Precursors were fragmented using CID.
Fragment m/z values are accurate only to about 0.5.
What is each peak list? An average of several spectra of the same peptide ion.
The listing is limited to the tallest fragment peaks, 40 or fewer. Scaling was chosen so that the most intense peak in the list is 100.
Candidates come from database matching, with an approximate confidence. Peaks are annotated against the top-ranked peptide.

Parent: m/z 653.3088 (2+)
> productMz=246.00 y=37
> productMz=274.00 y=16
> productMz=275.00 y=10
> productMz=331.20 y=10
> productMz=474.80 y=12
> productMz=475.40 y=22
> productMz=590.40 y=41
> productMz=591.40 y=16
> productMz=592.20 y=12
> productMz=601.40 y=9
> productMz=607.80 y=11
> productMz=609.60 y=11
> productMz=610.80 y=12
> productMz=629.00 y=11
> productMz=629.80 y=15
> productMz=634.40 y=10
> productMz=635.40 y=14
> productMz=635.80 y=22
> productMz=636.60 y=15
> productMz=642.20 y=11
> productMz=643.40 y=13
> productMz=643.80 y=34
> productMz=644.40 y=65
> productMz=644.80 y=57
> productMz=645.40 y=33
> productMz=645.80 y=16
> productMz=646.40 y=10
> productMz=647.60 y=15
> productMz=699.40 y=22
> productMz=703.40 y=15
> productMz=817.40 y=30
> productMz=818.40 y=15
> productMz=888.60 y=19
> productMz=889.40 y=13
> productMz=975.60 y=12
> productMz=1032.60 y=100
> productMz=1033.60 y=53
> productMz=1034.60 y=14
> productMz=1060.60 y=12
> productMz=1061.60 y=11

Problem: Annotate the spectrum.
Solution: y(5) (475.40); y(6) +D (590.40); y(7) +I (703.40); y(8) +N (817.40); y(10) +SA (975.60); y(11) +G (1032.60); b(2) +C[Carbamidomethyl]I (274.00); b(3) +G (331.20); b(11) (1060.60); b(7)-NH3 (699.40); y(2) or a(2) (246.00); y(9) or b(9) (888.60); prec-H2O^2 (644.40); y(6) iso1 (591.40); y(8) iso1 (818.40); y(11) iso1 (1033.60)

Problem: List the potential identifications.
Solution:
* C[Carbamidomethyl]IGSANIDGGDVK - near certain